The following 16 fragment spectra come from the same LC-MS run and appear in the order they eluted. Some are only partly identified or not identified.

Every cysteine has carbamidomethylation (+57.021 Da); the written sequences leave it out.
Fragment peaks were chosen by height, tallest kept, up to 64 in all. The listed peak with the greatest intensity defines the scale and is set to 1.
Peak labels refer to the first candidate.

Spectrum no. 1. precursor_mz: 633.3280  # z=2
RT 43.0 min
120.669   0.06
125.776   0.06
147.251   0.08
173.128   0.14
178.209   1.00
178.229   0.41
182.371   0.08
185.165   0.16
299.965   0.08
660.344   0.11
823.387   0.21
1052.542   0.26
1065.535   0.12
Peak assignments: y6 at 823.387, a2 at 173.128, y7 at 1065.535, y5 at 660.344
Matches:
  SIK(+114.04)YDEQIR	0.90
Chemical formula: C54H88N16O19; Share of listed intensity explained: 21%

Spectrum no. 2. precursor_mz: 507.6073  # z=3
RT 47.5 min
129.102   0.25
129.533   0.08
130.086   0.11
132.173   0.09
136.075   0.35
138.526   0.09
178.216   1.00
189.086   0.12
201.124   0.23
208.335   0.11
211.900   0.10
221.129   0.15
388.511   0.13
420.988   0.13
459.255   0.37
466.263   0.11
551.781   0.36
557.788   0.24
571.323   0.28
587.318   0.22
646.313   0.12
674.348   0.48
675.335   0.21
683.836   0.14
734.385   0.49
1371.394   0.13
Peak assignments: b6 at 734.385, y8 at 674.348, y5 at 459.255, Imm-Y at 136.075, b5 at 571.323, y1-H2O at 129.102, int(SL) at 201.124, y7 at 587.318, y5-H2O++ at 221.129, y1-NH3 at 130.086
Matches:
  K(+114.04)AGSLYLSGAPGTGK	0.90
Chemical formula: C66H109N19O22; Share of listed intensity explained: 48%

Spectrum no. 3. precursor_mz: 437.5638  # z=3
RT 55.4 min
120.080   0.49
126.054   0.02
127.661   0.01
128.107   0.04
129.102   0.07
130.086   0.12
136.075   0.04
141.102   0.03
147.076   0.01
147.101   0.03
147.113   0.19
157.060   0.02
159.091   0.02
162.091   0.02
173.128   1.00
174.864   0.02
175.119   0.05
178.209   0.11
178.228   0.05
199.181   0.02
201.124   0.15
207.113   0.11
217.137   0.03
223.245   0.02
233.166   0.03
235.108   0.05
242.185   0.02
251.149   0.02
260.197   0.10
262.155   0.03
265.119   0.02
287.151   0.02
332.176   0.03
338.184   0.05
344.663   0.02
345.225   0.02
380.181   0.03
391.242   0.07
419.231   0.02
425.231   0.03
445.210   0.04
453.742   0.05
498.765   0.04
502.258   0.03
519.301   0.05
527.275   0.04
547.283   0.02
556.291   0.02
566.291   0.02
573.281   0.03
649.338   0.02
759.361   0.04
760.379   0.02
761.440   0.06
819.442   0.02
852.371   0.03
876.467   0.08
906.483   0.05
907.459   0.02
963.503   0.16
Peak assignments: a2 at 173.128, Imm-F at 120.080, y1 at 147.113, y7 at 963.503, b2 at 201.124, y1-NH3 at 130.086, int(FS-CO) at 207.113, y2 at 260.197, y6 at 876.467, y1-H2O at 129.102, y3 at 391.242, y5 at 761.440, int(FS) at 235.108, y4 at 519.301, int(SDK(+114.04)) at 445.210, y8-NH3++ at 547.283
Matches:
  SLFSDK(+114.04)QMIK	0.99
Chemical formula: C57H95N15O18S; Share of listed intensity explained: 68%

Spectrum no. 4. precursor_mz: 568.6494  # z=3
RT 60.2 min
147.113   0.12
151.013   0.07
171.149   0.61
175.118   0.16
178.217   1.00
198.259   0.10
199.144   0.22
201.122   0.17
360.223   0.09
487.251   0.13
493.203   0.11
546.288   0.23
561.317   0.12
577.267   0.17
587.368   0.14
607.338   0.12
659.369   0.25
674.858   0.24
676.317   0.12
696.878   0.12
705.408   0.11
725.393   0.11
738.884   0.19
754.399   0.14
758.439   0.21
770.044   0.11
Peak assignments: a2 at 171.149, y6 at 659.369, y5 at 546.288, b2 at 199.144, y7 at 758.439, y1 at 147.113, y3 at 360.223
Matches:
  VVFEQTK(+114.04)VIADNVK	0.90
Chemical formula: C76H126N20O24; Share of listed intensity explained: 34%

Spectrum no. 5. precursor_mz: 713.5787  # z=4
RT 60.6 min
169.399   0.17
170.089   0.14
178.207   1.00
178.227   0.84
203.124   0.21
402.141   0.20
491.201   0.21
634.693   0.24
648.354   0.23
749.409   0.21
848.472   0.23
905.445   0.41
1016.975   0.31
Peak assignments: y17++ at 905.445, y8 at 848.472, y6 at 648.354, y7 at 749.409, b5 at 491.201
Matches:
  SCSGVEFSTSGSSNTDTGK(+114.04)VTGTLETK	0.60
  something unlisted	0.40

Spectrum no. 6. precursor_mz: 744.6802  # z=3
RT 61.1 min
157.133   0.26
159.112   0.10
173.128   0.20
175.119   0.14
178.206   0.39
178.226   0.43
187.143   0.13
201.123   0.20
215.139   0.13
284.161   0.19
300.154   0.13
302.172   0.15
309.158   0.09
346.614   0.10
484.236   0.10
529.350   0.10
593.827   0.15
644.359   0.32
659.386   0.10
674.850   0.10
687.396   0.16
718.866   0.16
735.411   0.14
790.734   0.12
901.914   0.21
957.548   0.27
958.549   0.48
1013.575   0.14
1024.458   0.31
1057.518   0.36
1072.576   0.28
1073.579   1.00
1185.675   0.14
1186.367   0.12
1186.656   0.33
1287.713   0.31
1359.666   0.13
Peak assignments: y9 at 1057.518, y16++ at 1024.458, a2 at 157.133, y11++ at 718.866, y1 at 175.119, b3 at 300.154
Matches:
  ALDMSYDHK(+114.04)PEDEVELAR	0.90
Chemical formula: C94H146N26O35S; Share of listed intensity explained: 17%

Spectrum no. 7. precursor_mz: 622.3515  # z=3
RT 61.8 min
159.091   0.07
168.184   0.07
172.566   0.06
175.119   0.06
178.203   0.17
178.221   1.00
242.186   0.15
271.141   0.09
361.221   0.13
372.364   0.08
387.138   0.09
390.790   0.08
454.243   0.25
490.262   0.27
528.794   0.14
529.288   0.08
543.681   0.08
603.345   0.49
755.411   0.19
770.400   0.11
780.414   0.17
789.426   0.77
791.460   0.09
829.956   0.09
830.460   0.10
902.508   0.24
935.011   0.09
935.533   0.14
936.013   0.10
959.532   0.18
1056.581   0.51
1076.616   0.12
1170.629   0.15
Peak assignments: y6 at 789.426, y9 at 1056.581, y5 at 603.345, y4 at 490.262, int(NPK(+114.04)) at 454.243, y7 at 902.508, y12++ at 755.411, y8 at 959.532, y10 at 1170.629, b2 at 242.186, y9++ at 528.794, y3 at 361.221, b9 at 1076.616, b6-H2O at 791.460, Imm-W at 159.091, y1 at 175.119
Matches:
  LKNPK(+114.04)NPGLWLESVR	0.85
  LK(+114.04)NPKNPGLWLESVR	0.15
Chemical formula: C84H137N25O23; Share of listed intensity explained: 60%

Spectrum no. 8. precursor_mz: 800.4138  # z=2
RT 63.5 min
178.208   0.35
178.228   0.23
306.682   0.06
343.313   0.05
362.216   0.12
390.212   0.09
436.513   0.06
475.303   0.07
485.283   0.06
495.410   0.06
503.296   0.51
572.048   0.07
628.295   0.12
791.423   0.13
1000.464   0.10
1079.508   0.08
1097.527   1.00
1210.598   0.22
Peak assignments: y11 at 1097.527, b3 at 503.296, y12 at 1210.598, y6 at 628.295, a2 at 362.216, y10 at 1000.464, b2 at 390.212, y11-H2O at 1079.508, a3 at 475.303, b3-H2O at 485.283
Matches:
  K(+114.04)FLPGMAIGYSSSK	0.90
Chemical formula: C72H114N18O21S; Share of listed intensity explained: 70%

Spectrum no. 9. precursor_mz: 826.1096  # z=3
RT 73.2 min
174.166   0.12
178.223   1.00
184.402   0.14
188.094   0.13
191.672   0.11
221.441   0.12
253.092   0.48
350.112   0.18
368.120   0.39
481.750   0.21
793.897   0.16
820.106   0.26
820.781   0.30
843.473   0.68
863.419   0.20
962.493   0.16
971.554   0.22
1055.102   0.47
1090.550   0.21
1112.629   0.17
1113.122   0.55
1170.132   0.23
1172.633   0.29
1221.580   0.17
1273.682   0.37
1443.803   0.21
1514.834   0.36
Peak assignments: y6 at 843.473, b2 at 253.092, y19++ at 1055.102, b3 at 368.120, y10 at 1273.682, y13 at 1514.834, y9 at 1172.633, p-H2O+++ at 820.106, y21++ at 1170.132, y7 at 971.554, b9++ at 481.750, y12 at 1443.803, b11 at 1090.550, b8 at 863.419, b3-H2O at 350.112, y20++ at 1112.629, b9 at 962.493
Matches:
  HDDPALTLVAGLTSNKPTDK(+114.04)LR	0.98
Chemical formula: C106H178N32O36; Share of listed intensity explained: 64%

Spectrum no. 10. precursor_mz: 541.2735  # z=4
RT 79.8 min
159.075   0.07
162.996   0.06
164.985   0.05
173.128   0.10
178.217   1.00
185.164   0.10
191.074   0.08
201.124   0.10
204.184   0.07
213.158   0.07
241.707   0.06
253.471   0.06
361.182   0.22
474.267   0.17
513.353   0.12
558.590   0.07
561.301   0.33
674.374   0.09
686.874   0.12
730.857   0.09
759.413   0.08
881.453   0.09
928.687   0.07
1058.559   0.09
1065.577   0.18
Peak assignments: y5 at 561.301, y3 at 361.182, y9 at 1065.577, y4 at 474.267, b2 at 201.124, a2 at 173.128, y6 at 674.374, y14++ at 881.453
Matches:
  ISAEDAMK(+114.04)HPFFLSLGER	0.90
Chemical formula: C96H148N26O29S; Share of listed intensity explained: 36%

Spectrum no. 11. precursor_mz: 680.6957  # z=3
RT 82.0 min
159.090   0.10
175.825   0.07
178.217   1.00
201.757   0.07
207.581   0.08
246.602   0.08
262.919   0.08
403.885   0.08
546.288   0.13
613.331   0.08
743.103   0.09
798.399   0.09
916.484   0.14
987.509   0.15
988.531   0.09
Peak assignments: y8 at 987.509, y7 at 916.484, y4 at 546.288
Matches:
  NLK(+114.04)GGLQEVAEQLELER	0.60
  something unlisted	0.40

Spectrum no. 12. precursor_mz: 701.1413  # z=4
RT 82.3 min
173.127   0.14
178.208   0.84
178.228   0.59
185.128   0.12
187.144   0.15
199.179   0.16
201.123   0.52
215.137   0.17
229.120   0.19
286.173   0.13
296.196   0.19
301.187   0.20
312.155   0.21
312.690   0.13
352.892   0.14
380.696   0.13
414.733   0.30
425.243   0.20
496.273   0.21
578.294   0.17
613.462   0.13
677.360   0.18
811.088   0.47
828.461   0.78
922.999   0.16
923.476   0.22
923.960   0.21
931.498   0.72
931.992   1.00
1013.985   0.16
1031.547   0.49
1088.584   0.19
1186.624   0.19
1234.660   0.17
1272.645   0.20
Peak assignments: y7 at 828.461, y16++ at 931.498, a2 at 201.123, y18++ at 1031.547, y7++ at 414.733, b3-H2O at 312.155, b5-H2O at 496.273, b4-H2O at 425.243, y3 at 301.187, b2 at 229.120, int(PETHLV) at 677.360, int(PETHL) at 578.294
Matches:
  EVTLALLSLPETHLVTQQPTK(+114.04)SPGK	0.55
  something unlisted	0.45

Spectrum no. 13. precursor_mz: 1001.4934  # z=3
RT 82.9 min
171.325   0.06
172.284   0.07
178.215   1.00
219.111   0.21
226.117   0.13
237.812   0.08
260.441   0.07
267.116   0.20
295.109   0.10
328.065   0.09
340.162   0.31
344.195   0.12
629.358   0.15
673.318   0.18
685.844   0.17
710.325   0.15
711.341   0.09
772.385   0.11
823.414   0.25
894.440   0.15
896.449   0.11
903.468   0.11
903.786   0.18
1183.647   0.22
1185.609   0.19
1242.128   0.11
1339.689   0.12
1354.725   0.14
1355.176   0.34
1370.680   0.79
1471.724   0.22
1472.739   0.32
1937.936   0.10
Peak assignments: y12 at 1370.680, y13 13C at 1472.739, int(PQN) at 340.162, y13 at 1471.724, a2 at 267.116, y5 at 673.318, y12++ at 685.844, int(PQNPCI) at 710.325, y6 at 772.385, y21++ at 1242.128, b2 at 295.109
Matches:
  YMPQNPCIIATK(+114.04)TPSSDVLVFDYTK	0.90
Chemical formula: C134H208N32O42S2; Share of listed intensity explained: 40%

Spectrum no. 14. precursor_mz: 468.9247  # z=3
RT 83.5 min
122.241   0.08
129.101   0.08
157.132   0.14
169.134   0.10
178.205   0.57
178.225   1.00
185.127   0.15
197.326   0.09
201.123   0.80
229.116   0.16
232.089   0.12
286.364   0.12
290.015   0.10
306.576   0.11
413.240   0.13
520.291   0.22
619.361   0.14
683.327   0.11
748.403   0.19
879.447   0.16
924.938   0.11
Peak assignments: a2 at 201.123, y3 at 520.291, y5 at 748.403, b2 at 229.116, y6 at 879.447, y4 at 619.361, b4 at 413.240, y1-H2O at 129.101
Matches:
  DILALMEVK(+114.04)MK	0.95
Chemical formula: C61H109N15O18S2; Share of listed intensity explained: 40%

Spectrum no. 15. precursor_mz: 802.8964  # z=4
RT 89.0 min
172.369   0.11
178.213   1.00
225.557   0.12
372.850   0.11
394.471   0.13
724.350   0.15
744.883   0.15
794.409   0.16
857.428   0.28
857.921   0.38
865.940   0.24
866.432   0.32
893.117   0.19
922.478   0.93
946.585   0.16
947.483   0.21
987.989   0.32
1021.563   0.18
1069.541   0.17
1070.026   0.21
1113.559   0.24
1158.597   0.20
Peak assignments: y7 at 922.478, y16++ at 987.989, y14-NH3++ at 857.428, y14++ at 865.940, y9 at 1158.597, y21+++ at 893.117, y8 at 1021.563, y17++ at 1069.541, y6 at 794.409, b6-H2O at 724.350
Matches:
  ENCKPLK(+114.04)SYMLQDSLEHVQLFDLMR	0.55
  ENCK(+114.04)PLKSYMLQDSLEHVQLFDLMR	0.35

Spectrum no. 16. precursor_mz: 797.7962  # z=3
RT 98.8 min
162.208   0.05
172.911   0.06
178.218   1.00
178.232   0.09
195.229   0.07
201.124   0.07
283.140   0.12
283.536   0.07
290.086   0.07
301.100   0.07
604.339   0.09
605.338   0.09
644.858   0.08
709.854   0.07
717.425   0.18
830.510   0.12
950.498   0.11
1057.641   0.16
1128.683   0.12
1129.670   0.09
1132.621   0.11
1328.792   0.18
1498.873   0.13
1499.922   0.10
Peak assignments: y12 at 1328.792, y6 at 717.425, y9 at 1057.641, y14 at 1498.873, y7 at 830.510, b3 at 283.140, y10 at 1128.683, b12-H2O at 1132.621, b10 at 950.498, y5 at 604.339, y2-NH3 at 201.124
Matches:
  GPQLAAQNLGISLANLLLSK(+114.04)GAK	0.90
Chemical formula: C105H183N31O32; Share of listed intensity explained: 42%

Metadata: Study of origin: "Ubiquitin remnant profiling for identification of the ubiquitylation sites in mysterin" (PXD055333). The specimen is from Homo sapiens. Conditions of this sample: strain: HEK293T; material: cells; genotype: mysterin RING finger mutant (H4014N) overexpression; extract: K-ε-GG ubiquitin remnant peptide enrichment. Digest: trypsin. Tandem mass spectra were obtained on Orbitrap Fusion Lumos by means of HCD fragmentation.